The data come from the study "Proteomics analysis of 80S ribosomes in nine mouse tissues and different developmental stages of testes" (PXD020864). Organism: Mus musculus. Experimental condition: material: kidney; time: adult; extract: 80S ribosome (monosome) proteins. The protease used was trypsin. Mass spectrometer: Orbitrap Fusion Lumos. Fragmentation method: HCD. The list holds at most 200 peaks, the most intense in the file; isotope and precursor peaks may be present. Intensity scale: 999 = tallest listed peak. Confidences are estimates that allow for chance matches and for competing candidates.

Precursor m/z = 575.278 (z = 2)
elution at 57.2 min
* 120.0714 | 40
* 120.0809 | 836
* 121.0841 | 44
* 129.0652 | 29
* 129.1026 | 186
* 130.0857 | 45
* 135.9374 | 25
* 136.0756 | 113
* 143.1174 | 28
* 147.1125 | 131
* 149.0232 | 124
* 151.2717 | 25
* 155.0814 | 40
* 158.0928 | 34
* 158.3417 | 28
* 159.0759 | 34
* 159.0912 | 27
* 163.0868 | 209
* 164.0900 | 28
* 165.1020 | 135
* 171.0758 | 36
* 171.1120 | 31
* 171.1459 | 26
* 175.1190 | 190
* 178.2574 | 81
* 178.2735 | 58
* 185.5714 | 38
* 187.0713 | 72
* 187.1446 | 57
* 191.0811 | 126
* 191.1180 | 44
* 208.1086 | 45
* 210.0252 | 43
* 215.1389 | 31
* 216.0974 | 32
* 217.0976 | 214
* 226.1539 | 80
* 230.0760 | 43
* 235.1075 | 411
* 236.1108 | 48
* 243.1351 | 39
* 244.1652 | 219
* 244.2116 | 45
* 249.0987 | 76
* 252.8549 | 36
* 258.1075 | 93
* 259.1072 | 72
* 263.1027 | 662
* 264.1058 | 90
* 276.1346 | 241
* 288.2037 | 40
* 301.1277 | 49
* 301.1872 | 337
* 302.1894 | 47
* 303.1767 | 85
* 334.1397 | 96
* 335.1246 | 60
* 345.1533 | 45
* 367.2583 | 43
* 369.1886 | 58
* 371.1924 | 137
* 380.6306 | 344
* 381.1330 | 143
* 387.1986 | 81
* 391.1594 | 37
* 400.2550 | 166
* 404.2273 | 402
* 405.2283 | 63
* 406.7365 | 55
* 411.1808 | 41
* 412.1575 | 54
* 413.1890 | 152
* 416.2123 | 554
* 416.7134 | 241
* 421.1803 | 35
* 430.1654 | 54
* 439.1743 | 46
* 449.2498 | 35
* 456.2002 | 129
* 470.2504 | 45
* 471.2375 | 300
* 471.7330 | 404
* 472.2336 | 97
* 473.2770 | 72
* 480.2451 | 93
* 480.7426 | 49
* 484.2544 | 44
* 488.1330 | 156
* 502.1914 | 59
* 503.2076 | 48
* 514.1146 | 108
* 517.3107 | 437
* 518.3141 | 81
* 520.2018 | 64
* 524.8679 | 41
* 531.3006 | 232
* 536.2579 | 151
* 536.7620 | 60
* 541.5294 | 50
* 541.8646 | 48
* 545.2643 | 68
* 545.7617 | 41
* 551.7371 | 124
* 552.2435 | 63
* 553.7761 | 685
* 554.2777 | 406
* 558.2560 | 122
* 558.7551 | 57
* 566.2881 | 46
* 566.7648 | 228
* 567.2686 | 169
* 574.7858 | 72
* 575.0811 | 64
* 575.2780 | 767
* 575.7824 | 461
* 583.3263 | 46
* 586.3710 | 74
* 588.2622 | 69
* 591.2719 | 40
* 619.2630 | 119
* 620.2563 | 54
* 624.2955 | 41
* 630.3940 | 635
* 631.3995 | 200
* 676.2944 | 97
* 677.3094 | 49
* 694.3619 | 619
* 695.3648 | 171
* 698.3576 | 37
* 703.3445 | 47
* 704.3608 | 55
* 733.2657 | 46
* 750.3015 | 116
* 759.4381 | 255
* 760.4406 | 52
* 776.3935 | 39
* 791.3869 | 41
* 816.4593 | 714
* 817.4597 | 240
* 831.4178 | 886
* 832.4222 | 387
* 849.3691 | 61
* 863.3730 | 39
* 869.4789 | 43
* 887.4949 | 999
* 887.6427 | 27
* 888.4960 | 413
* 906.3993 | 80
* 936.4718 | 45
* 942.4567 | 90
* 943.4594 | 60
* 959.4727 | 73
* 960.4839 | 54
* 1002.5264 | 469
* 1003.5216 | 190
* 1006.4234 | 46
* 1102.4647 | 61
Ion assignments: 120.0809 (imm F) | 121.0841 (imm F+i) | 129.1026 (y1-H2O) | 130.0857 (y1-NH3) | 136.0756 (imm Y) | 147.1125 (y1) | 163.0868 (a1) | 164.0900 (a1+i) | 191.0811 (b1) | 226.1539 (y2-H2O) | 244.1652 (y2) | 301.1277 (b2-H2O) | 301.1872 (y3) | 302.1894 (y3+i) | 400.2550 (y4) | 416.2123 (y7²⁺) | 416.7134 (y7²⁺+i) | 439.1743 (b3-NH3) | 456.2002 (b3) | 471.7330 (y8-NH3²⁺) | 472.2336 (y8-NH3²⁺+i) | 480.2451 (y8²⁺) | 480.7426 (y8²⁺+i) | 531.3006 (y5) | 566.7648 (precursor-NH3²⁺) | 567.2686 (precursor-NH3²⁺+i) | 575.2780 (precursor²⁺) | 575.7824 (precursor²⁺+i) | 619.2630 (b4) | 694.3619 (y6) | 695.3648 (y6+i) | 750.3015 (b5) | 831.4178 (y7) | 832.4222 (y7+i) | 849.3691 (b6) | 906.3993 (b7) | 942.4567 (y8-NH3) | 943.4594 (y8-NH3+i) | 959.4727 (y8) | 960.4839 (y8+i)
Top hit: (+43.01)-FQHYMVGPK (prob. 0.75); anything else (prob. 0.25)
Neutral mass: 1148.541 Da